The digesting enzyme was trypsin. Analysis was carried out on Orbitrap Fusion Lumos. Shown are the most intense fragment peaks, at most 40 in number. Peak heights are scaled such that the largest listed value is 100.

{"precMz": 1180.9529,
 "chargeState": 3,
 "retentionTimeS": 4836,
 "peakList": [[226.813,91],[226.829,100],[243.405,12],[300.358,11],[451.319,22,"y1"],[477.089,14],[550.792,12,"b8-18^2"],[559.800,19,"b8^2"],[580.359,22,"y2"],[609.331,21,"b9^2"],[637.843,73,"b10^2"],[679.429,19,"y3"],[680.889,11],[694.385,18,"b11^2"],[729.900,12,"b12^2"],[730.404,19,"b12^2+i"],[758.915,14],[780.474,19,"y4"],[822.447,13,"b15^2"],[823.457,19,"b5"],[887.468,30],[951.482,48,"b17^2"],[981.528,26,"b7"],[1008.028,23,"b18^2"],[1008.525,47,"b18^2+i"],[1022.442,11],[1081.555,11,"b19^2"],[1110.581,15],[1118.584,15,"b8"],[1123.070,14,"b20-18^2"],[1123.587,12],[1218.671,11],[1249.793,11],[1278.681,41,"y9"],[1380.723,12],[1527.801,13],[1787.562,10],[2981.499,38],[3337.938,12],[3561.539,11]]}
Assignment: [TMTpro]-NSGFIASHVGLAGGAEEIFTPEGNTTVEK[TMTpro], 80% / [TMTpro]-NSGFIASHVGLAGGAEEIFTPDANTTVEK[TMTpro], 10%
The evidence is split between these peptides.
Precursor neutral mass: 3539.837 Da